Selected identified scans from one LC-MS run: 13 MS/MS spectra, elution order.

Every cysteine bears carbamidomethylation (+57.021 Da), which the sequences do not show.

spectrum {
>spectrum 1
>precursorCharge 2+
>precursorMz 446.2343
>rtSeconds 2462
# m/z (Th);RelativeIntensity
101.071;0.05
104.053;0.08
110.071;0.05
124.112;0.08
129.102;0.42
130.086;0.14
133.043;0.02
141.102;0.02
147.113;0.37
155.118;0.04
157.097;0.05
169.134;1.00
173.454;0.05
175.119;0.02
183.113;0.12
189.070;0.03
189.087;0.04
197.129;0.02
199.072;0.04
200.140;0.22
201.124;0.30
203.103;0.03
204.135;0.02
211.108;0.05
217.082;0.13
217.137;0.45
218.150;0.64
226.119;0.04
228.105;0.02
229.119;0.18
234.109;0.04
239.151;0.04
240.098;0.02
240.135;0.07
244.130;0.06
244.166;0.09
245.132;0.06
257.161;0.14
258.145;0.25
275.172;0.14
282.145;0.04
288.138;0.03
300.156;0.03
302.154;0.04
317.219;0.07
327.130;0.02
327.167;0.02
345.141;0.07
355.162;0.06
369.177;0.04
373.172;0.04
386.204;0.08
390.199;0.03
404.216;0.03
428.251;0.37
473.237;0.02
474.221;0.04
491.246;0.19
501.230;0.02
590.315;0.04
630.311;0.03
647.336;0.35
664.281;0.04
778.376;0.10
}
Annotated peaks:
ion	m/z
y(1)	147.11
y(2)	275.17
y(3)	404.22
y(4)	491.25
y(5)	590.32
y(6)	647.34
y(7)	778.38
b(2)	245.13
b(3)	302.15
y(1)-18	129.10
y(1)-17	130.09
y(2)-18	257.16
y(2)-17	258.15
y(3)-18	386.20
y(4)-18	473.24
y(4)-17	474.22
y(6)-17	630.31
a(2)	217.14
int. GVS-18	226.12
int. GVS	244.13
int. MGV	288.14
int. SEQ-18	327.13
int. SEQ	345.14
int. GVSE	373.17
imm. Q	101.07
imm. M	104.05
Plausible peptides: {"LMGVSEQK": "99%"}
Calculated monoisotopic mass: 890.4532 Da
Precursor mass error: +1.0 ppm
Cleavages seen: 7 of 7
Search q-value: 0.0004
Order not shown by the fragments: none

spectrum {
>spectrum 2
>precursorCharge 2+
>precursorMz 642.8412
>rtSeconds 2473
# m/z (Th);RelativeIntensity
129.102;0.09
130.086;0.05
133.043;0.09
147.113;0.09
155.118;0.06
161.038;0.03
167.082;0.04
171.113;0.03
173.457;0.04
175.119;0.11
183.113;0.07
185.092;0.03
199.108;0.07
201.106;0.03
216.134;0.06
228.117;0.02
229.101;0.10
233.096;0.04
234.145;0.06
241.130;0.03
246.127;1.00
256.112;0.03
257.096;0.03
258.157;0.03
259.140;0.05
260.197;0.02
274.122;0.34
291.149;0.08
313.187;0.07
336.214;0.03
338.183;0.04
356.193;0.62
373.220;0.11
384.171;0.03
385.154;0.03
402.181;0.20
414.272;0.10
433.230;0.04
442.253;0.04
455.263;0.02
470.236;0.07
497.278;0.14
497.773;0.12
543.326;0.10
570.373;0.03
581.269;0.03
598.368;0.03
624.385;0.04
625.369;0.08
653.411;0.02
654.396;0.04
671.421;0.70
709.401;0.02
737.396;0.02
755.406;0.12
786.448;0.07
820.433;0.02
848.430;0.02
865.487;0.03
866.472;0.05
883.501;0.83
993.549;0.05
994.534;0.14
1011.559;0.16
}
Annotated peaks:
ion	m/z
y(1)	147.11
y(2)	260.20
y(4)	414.27
y(5)	570.37
y(6)	671.42
y(6)^2	336.21
y(7)	786.45
y(8)	883.50
y(8)^2	442.25
y(9)	1011.56
b(2)	274.12
b(3)	402.18
y(1)-18	129.10
y(1)-17	130.09
y(6)-18	653.41
y(6)-17	654.40
y(8)-18	865.49
y(8)-17	866.47
y(9)-18	993.55
y(9)-17	994.53
y(9)-18^2	497.28
y(9)-17^2	497.77
b(2)-18	256.11
b(3)-18	384.17
b(3)-17	385.15
a(1)	133.04
a(2)	246.13
int. GI	171.11
int. TR	258.16
int. PDTR	470.24
Plausible peptides: {"CLQPDTRPGIK": "99%"}
Calculated monoisotopic mass: 1283.6656 Da
Precursor mass error: +1.7 ppm
Cleavages seen: 8 of 10
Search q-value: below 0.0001
Order not shown by the fragments: C1-L2, P8-G9

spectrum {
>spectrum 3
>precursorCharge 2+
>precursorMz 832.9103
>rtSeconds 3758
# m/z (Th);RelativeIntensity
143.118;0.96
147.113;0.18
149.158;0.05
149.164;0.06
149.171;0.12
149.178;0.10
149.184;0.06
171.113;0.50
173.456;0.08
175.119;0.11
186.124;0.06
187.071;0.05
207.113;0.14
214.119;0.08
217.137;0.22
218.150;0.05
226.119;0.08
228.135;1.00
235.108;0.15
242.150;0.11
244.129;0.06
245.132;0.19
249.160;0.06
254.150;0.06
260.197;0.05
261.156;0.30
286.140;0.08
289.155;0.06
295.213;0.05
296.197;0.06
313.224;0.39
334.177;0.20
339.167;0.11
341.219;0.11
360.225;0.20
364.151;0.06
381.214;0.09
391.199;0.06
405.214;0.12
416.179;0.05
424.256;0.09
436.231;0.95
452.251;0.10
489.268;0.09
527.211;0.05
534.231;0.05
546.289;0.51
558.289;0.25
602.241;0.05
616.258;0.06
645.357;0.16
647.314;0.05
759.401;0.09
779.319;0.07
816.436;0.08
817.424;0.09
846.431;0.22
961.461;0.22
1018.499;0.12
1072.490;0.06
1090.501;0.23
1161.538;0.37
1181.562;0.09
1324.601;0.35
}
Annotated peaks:
ion	m/z
y(1)	147.11
y(2)	261.16
y(3)	360.23
y(4)	489.27
y(5)	546.29
y(6)	645.36
y(7)	759.40
y(8)	846.43
y(9)	961.46
y(10)	1090.50
y(11)	1161.54
y(12)	1324.60
b(2)	171.11
b(3)	228.14
b(4)	341.22
y(2)-17	244.13
y(10)-18	1072.49
a(2)	143.12
a(4)	313.22
int. NV-28	186.12
int. GE	187.07
int. YA-28	207.11
int. NV	214.12
int. YA	235.11
int. VGE	286.14
int. GIY	334.18
int. YAE	364.15
int. GIYA	405.21
int. DSNV	416.18
Plausible peptides: {"AVGIYAEDSNVGEVNK": "99%"}
Calculated monoisotopic mass: 1663.8053 Da
Precursor mass error: +0.4 ppm
Cleavages seen: 14 of 15
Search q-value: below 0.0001
Order not shown by the fragments: A1-V2

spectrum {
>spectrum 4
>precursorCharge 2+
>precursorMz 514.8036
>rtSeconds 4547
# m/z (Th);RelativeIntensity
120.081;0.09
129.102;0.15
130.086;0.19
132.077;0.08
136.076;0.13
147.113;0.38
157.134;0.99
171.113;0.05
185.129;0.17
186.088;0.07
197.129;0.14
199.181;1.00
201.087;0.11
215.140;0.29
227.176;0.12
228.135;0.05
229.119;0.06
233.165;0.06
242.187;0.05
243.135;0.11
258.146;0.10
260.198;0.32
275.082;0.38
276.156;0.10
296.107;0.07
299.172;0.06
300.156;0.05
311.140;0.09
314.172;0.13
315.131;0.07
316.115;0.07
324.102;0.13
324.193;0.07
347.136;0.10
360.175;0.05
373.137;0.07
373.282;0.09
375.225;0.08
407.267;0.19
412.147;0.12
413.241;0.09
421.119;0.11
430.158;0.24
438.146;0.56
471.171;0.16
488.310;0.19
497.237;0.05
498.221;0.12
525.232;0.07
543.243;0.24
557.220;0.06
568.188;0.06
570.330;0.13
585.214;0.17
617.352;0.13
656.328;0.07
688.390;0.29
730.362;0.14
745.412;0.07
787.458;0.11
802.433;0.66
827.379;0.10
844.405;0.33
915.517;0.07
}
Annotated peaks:
ion	m/z
y(1)	147.11
y(2)	260.20
y(3)	373.28
y(4)	488.31
y(5)	617.35
y(6)	688.39
y(7)	745.41
y(8)	802.43
y(9)	915.52
b(2)	227.18
b(7)	656.33
y(1)-18	129.10
y(1)-17	130.09
y(2)-18	242.19
a(2)	199.18
int. GGA	186.09
int. IGG	228.14
int. GGAE	315.13
int. AED	316.12
int. GAED	373.14
Plausible peptides: {"LIGGAEDILK": "99%"}
Calculated monoisotopic mass: 1027.5914 Da
Precursor mass error: +1.2 ppm
Cleavages seen: 9 of 9
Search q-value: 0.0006
Order not shown by the fragments: none
Apparently also in the isolation window: ALNCYFIK/2 at m/z 514.77, with b(2) 185.13, b(3) 299.17, y(3) 407.27, y(4) 570.33, y(5) 730.36, y(6) 844.41

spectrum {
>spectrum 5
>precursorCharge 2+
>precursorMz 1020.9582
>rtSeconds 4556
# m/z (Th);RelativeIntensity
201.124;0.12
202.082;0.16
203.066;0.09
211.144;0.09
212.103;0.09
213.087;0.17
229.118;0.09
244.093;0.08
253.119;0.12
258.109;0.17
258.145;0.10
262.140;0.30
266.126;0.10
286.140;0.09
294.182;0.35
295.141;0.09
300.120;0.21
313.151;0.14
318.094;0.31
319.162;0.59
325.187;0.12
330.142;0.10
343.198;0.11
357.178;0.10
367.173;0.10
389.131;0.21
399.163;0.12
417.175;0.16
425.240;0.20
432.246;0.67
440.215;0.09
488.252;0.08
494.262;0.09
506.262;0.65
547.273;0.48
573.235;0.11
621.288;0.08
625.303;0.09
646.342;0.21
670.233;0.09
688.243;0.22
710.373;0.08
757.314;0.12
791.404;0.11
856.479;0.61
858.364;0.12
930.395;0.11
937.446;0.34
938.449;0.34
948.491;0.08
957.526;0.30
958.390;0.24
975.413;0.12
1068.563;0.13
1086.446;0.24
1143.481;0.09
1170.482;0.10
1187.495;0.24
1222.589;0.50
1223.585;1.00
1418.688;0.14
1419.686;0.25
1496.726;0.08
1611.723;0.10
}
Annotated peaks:
ion	m/z
y(4)	494.26
y(5)	625.30
y(8)	937.45
y(11)	1222.59
b(2)	203.07
b(3)	318.09
b(4)	389.13
y(2)-17	201.12
y(13)-17	1419.69
b(7)-18	688.24
y(8)+i	938.45
Plausible peptides: {"SDDASETIPSTPSQMEFAK": "90%"}
Calculated monoisotopic mass: 2039.8994 Da
Precursor mass error: +1.2 ppm
Cleavages seen: 7 of 18
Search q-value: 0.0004
Order not shown by the fragments: S1-D2, S5-I8, P9-T11, P12-Q14, E16-K19

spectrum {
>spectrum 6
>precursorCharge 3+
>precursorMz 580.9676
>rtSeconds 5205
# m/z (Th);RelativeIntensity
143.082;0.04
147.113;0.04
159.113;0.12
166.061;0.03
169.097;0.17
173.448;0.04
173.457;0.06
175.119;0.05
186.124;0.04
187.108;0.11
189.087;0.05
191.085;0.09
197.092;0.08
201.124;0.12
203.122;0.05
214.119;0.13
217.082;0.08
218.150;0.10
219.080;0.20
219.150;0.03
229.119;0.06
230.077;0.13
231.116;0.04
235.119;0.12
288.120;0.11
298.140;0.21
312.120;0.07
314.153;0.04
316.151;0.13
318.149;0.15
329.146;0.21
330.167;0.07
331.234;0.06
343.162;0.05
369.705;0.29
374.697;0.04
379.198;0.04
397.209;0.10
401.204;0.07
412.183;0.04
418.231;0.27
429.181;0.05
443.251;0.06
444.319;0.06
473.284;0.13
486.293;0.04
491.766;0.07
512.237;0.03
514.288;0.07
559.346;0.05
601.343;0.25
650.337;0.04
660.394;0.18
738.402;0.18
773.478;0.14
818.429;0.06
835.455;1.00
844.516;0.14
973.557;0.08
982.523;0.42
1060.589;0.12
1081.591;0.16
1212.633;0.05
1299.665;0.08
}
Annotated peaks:
ion	m/z
y(1)	175.12
y(4)	473.28
y(5)	601.34
y(6)	738.40
y(6)^2	369.71
y(7)	835.46
y(7)^2	418.23
y(8)	982.52
y(8)^2	491.77
y(9)	1081.59
y(10)	1212.63
y(11)	1299.67
y(11)^2	650.34
b(2)	214.12
b(3)	329.15
y(7)-17	818.43
b(2)-17	197.09
b(3)-17	312.12
b(5)-17	512.24
a(2)	186.12
int. SM-28	191.09
int. LS	201.12
int. MV-28	203.12
int. SM	219.08
int. DL	229.12
int. ND	230.08
int. MV	231.12
int. PH	235.12
int. DLS-18	298.14
int. DLS	316.15
int. SMV	318.15
int. NDL	343.16
Plausible peptides: {"VNDLSMVFPHQANLR": "99%"}
Calculated monoisotopic mass: 1739.8777 Da
Precursor mass error: +1.9 ppm
Cleavages seen: 11 of 14
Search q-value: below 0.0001
Order not shown by the fragments: V1-N2, A12-L14

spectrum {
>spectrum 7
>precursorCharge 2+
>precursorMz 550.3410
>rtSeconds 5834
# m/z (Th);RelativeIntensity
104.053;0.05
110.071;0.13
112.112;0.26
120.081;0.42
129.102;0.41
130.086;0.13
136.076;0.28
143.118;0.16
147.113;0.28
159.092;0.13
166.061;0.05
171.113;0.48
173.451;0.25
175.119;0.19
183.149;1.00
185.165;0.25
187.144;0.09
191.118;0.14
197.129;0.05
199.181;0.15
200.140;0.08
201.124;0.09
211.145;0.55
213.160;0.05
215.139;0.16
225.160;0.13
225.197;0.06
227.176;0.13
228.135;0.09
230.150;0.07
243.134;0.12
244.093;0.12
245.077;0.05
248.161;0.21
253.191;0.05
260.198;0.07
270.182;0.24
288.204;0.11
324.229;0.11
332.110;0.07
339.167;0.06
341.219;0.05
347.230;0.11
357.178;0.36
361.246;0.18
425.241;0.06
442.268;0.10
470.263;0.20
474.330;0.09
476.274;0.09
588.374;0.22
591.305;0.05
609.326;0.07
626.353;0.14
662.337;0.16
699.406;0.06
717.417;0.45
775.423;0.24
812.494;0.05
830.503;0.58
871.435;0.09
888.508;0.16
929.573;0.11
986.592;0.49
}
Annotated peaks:
ion	m/z
y(1)	147.11
y(2)	248.16
y(3)	361.25
y(4)	474.33
y(5)	588.37
y(6)	717.42
y(7)	830.50
y(8)	929.57
y(9)	986.59
b(2)	171.11
b(3)	270.18
b(6)	626.35
y(1)-18	129.10
y(1)-17	130.09
y(2)-18	230.15
y(6)-18	699.41
y(7)-18	812.49
b(6)-17	609.33
a(2)	143.12
int. IEN-18	339.17
int. NLL	341.22
int. IEN	357.18
int. NLLT	442.27
int. IENL	470.26
Plausible peptides: {"IGVIENLLTK": "99%"}
Calculated monoisotopic mass: 1098.6649 Da
Precursor mass error: +2.4 ppm
Cleavages seen: 9 of 9
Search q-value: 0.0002
Order not shown by the fragments: none

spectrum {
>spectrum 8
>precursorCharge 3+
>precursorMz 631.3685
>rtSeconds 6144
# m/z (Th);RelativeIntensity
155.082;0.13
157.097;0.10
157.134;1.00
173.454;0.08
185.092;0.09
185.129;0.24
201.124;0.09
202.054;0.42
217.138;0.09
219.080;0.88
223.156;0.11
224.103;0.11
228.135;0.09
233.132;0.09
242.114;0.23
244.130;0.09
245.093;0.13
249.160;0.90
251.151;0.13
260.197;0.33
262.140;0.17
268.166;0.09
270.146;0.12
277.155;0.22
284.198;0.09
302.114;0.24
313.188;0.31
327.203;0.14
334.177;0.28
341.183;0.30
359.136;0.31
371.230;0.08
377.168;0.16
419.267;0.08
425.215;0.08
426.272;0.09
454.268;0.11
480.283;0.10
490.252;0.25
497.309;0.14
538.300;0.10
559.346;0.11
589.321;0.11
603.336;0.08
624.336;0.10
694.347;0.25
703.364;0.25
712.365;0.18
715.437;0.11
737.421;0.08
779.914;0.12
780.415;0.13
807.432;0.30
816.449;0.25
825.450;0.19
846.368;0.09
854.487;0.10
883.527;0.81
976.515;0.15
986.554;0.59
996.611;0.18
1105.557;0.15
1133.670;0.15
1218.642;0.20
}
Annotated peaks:
ion	m/z
y(2)	260.20
y(5)	559.35
y(7)	715.44
y(9)	883.53
y(10)	996.61
y(11)	1133.67
y(17)^2	854.49
b(2)	185.13
y(3)-18	371.23
b(4)-18	341.18
b(5)-18	454.27
a(2)	157.13
int. AGV	228.14
int. GVGI	327.20
int. TSVH	425.22
Plausible peptides: {"AISSLTSVHLPAGVGIEIK": "90%"}
Calculated monoisotopic mass: 1891.0779 Da
Precursor mass error: +3.1 ppm
Cleavages seen: 7 of 18
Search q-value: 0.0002
Order not shown by the fragments: A1-I2, S3-V8, P11-A12, G13-V14, G15-E17, I18-K19
Apparently also in the isolation window: YLGLINVIDDK/2 at m/z 631.85, with y(2) 262.14, b(2) 277.16, b(3) 334.18, y(3) 377.17, y(4) 490.25, y(5) 589.32, y(6) 703.36, y(7) 816.45, y(9) 986.55

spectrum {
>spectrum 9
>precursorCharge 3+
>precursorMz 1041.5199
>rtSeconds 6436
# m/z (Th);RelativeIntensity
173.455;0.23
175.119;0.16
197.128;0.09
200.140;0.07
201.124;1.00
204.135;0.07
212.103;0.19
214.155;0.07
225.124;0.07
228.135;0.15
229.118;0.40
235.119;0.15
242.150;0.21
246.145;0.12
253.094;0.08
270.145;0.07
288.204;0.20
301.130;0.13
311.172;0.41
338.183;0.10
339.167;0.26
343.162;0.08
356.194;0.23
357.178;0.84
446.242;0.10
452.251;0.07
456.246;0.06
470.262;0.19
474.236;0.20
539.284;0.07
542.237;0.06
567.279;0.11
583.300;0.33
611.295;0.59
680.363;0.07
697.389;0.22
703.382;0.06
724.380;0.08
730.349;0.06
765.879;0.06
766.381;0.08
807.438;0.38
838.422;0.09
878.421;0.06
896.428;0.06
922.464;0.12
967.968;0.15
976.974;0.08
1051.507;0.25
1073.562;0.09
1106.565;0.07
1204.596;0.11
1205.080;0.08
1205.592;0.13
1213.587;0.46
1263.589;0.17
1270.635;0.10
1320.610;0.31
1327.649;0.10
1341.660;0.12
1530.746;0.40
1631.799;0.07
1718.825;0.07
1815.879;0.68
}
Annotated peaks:
ion	m/z
y(1)	175.12
y(2)	288.20
y(6)	807.44
y(7)	922.46
y(8)	1051.51
y(10)	1263.59
y(11)	1320.61
y(13)	1530.75
y(13)^2	765.88
y(14)	1631.80
y(15)	1718.83
y(16)	1815.88
y(17)^2	976.97
y(21)^2	1213.59
b(2)	229.12
b(3)	357.18
b(4)	470.26
b(6)	697.39
y(17)-18^2	967.97
y(21)-17^2	1205.08
b(3)-18	339.17
b(4)-18	452.25
b(5)-17	567.28
b(6)-17	680.36
a(2)	201.12
int. LN-28	200.14
int. PN	212.10
int. IQ-28	214.16
int. LN	228.14
int. HP	235.12
int. IQ	242.15
int. YH	301.13
int. PNV	311.17
int. QLN	356.19
int. PNVY	474.24
int. PNVYH	611.30
y(13)^2+i	766.38
y(21)-17^2+i	1205.59
Plausible peptides: {"DIQLNIPNVYHPSTPIGPDEDYNLEIR": "99%"}
Calculated monoisotopic mass: 3121.5356 Da
Precursor mass error: +0.7 ppm
Cleavages seen: 16 of 26
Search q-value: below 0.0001
Order not shown by the fragments: D1-I2, N5-I6, P7-Y10, P15-I16, P18-D19, Y22-E25

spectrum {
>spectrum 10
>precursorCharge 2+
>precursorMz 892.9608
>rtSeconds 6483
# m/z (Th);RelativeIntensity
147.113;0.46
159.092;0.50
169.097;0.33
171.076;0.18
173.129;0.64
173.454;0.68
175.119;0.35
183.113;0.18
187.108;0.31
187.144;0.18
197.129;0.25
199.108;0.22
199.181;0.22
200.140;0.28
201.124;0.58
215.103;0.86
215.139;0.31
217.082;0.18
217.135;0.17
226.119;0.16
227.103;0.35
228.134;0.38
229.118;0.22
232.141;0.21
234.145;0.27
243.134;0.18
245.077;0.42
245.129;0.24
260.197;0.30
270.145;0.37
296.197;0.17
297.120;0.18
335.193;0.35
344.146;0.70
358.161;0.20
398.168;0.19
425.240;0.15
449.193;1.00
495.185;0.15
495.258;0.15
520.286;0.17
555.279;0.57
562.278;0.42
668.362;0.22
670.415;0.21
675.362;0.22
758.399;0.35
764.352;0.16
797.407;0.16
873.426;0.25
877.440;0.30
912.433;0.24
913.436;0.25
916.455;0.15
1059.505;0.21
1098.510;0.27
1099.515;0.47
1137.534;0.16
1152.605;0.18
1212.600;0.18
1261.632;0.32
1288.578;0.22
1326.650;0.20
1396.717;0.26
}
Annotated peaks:
ion	m/z
y(1)	147.11
y(2)	260.20
y(4)	520.29
y(6)	764.35
y(7)	877.44
y(9)	1152.61
y(11)	1396.72
b(2)	201.12
b(2)-18	183.11
b(3)-18	270.15
a(2)	173.13
Plausible peptides: {"SLSTPFFKLEDMELK": "99%"}
Calculated monoisotopic mass: 1783.9066 Da
Precursor mass error: +0.2 ppm
Cleavages seen: 8 of 14
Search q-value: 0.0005
Order not shown by the fragments: S1-L2, S3-T4, P5-F6, F7-K8, E10-D11, M12-E13

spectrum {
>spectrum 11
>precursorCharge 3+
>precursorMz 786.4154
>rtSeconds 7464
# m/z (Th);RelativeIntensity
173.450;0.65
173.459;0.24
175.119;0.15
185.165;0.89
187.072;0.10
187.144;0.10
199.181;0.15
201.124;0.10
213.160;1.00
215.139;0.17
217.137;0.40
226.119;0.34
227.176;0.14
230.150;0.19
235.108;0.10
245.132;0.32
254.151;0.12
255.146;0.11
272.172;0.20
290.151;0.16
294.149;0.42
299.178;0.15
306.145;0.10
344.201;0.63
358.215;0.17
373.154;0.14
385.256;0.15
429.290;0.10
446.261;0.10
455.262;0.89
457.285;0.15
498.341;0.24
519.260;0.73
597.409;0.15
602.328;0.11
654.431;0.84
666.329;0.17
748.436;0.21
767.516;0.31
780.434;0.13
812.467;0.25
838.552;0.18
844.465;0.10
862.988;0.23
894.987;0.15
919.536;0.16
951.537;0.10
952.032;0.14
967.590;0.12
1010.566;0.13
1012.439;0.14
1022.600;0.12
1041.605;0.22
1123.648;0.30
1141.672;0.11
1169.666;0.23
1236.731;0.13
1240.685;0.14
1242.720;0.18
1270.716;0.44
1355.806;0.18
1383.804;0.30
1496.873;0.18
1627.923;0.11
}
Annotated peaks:
ion	m/z
y(1)	175.12
y(2)	272.17
y(3)	385.26
y(4)	498.34
y(5)	597.41
y(6)	654.43
y(7)	767.52
y(8)	838.55
y(9)	967.59
y(12)	1240.69
b(3)	290.15
y(2)-17	255.15
Plausible peptides: {"AAFVNDGTIEVSGEEAIGVILPR": "99%"}
Calculated monoisotopic mass: 2356.2274 Da
Precursor mass error: -1.3 ppm
Cleavages seen: 11 of 22
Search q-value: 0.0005
Order not shown by the fragments: A1-F3, V4-V11, S12-E14

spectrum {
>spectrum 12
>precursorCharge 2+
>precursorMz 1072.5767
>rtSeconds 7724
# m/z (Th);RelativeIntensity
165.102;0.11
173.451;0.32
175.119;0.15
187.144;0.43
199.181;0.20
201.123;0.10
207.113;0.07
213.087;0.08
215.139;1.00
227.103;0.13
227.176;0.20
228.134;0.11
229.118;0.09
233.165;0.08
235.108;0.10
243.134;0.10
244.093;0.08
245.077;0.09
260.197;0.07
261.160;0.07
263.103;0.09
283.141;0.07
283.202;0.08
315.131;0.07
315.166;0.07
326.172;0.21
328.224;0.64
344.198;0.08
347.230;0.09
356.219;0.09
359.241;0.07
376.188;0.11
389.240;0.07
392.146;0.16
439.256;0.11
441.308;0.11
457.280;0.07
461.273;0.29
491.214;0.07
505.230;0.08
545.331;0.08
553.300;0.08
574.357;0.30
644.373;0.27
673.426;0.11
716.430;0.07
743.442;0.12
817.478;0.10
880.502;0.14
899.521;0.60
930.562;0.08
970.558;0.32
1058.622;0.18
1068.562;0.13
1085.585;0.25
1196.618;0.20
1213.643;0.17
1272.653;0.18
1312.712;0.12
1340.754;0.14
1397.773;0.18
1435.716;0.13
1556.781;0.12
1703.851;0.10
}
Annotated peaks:
ion	m/z
y(2)	260.20
y(3)	347.23
y(4)	461.27
y(5)	574.36
y(6)	673.43
y(8)	899.52
y(9)	970.56
y(10)	1085.59
y(11)	1213.64
y(12)	1312.71
y(14)	1556.78
y(15)	1703.85
b(2)	215.14
b(3)	328.22
b(4)	441.31
y(10)-17	1068.56
y(11)-17	1196.62
a(2)	187.14
int. LI-28	199.18
int. SL	201.12
int. PE	227.10
int. LI	227.18
int. VQ	228.13
int. EV	229.12
int. IF-28	233.17
int. FD-28	235.11
int. QD	244.09
int. DE	245.08
int. IF	261.16
int. FD	263.10
int. QDA	315.13
int. INS	315.17
int. PEV	326.17
int. IFD	376.19
int. FDE	392.15
int. PEVI	439.26
int. FDEV	491.21
int. IFDE	505.23
int. PEVIN	553.30
Plausible peptides: {"TLIIFDEVQDAPEVINSLK": "99%"}
Calculated monoisotopic mass: 2143.1413 Da
Precursor mass error: -1.1 ppm
Cleavages seen: 14 of 18
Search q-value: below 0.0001
Order not shown by the fragments: T1-L2, D6-E7, P12-E13, L18-K19

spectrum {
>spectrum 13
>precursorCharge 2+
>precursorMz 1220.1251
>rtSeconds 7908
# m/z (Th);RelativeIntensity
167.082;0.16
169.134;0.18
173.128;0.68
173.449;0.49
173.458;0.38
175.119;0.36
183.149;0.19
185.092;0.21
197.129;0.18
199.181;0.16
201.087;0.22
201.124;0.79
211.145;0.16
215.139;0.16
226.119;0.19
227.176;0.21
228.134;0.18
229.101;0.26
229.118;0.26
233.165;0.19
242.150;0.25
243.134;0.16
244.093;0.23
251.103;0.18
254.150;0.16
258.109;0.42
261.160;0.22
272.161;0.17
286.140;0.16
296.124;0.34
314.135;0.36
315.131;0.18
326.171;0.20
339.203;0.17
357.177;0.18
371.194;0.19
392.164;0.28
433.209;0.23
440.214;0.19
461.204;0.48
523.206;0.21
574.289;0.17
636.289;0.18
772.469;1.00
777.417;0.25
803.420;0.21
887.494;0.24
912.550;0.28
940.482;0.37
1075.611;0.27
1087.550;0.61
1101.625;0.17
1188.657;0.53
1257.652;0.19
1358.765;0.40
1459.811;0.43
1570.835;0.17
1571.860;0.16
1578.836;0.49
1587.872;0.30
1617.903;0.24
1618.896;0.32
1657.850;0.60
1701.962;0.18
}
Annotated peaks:
ion	m/z
y(1)	175.12
y(7)	772.47
y(8)	887.49
y(10)	1101.63
y(11)	1188.66
y(13)	1358.77
y(14)	1459.81
y(15)	1587.87
y(15)-17	1570.84
a(2)	251.10
int. TGI-18	254.15
int. TGI	272.16
int. IDG	286.14
int. PSE-18	296.12
int. PSE	314.14
int. PSEF	461.20
int. PSEFI	574.29
Plausible peptides: {"DYPSEFIQTGISTIDGLNTLVR": "90%"}
Calculated monoisotopic mass: 2438.2329 Da
Precursor mass error: +1.1 ppm
Cleavages seen: 8 of 21
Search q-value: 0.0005
Order not shown by the fragments: D1-I7, G10-I11, T13-I14, G16-V21

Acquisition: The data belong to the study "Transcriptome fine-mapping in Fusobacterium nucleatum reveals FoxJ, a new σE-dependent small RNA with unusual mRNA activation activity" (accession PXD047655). The sample was obtained from Fusobacterium nucleatum subsp. nucleatum ATCC 23726. The sample: strain: ATCC 23726; material: cells; genome: NZ_CP028109.1. The peptides come from proteins digested with trypsin. Instrument = Orbitrap Fusion; fragmentation = HCD.